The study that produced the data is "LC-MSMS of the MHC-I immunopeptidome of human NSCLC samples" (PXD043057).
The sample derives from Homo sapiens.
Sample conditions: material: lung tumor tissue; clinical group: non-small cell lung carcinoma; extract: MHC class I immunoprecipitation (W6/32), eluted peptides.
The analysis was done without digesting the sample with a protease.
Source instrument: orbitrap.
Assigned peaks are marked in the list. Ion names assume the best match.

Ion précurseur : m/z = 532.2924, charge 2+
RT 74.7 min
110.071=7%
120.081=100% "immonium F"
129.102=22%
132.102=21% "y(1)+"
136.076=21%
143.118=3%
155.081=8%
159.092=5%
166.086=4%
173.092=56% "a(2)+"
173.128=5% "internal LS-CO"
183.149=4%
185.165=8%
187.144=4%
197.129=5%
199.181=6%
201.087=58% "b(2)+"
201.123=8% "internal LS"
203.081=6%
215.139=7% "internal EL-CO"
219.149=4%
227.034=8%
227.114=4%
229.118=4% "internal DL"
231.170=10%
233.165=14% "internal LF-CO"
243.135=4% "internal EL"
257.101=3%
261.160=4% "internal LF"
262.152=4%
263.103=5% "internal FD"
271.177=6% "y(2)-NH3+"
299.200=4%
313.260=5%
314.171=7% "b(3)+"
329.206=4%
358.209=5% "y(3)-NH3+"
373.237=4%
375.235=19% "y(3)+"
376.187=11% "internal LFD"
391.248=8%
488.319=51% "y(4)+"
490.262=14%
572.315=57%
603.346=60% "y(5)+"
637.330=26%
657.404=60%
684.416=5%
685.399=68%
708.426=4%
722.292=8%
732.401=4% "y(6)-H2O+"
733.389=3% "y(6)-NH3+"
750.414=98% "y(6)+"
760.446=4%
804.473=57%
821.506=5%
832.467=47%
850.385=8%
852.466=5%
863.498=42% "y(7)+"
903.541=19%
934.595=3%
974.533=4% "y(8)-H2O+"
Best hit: AELFDLSRL
How sure: 99%
Modifications: none
Formula: C48H78N12O15
Error: -0.7 ppm
Species: Homo sapiens
Precursor neutral mass: 1062.570 Da
Order taken from the database: A1-E2, S7-R8